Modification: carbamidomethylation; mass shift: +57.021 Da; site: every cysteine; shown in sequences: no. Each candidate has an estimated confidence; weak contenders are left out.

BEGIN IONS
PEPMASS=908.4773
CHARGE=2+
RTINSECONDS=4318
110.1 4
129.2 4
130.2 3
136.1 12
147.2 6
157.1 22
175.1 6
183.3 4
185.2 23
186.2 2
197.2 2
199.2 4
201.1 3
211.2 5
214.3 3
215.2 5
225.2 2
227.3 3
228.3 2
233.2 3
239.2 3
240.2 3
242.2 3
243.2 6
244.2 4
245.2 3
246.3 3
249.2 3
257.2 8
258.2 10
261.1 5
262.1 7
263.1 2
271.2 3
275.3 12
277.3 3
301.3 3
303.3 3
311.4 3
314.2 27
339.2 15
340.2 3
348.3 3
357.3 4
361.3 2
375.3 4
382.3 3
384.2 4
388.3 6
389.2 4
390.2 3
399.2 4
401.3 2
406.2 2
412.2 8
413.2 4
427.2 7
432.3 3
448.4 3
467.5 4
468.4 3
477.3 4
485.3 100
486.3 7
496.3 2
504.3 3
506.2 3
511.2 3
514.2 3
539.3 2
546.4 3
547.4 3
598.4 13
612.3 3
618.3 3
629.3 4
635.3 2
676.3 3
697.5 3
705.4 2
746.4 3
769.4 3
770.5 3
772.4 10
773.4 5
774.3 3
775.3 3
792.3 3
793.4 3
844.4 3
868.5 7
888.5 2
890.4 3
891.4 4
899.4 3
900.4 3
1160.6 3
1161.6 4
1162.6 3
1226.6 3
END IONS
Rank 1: AIELYDNEGNVIPLQK
Reliability: secure
Other possibilities: none
Molecular formula: C81H130N20O27
Theoretical neutral mass: 1814.9414 Da
Intensity explained: 48%
Bond coverage: 12 of 15
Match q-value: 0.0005
Specificity: one end was not made by the enzyme
Order not fixed by the main ion series: A1-I2, N7-E8, G9-N10
Explained peaks:
- 485.3: y4
- 314.2: b3
- 185.2: b2
- 157.1: a2
- 598.4: y5
- 136.1: immonium Y
- 275.3: y2
- 258.2: y2-NH3
- 257.2: y2-H2O
- 486.3: y4 iso1
- 868.5: y8
- 427.2: b4
- 388.3: y3
- 147.2: y1
- 129.2: y1-H2O
- 697.5: y6
- 1226.6: y11
- 705.4: b6

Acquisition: Cells pelleted, boiled in SDS buffer, separated on 12% SDS-PAGE, each lane cut into six slices, reduced (TCEP), alkylated (iodoacetamide), trypsin digested in gel; HPLC-ESI-MS/MS on Orbitrap Fusion Lumos. Experimental condition: organism: Salmonella enterica serovar Typhimurium; material: cells; medium: M9CA medium with glucose. Enzyme used for proteolysis: trypsin. Instrument: Orbitrap Fusion Lumos. Fragment masses are of low resolution, good to about 0.5 m/z.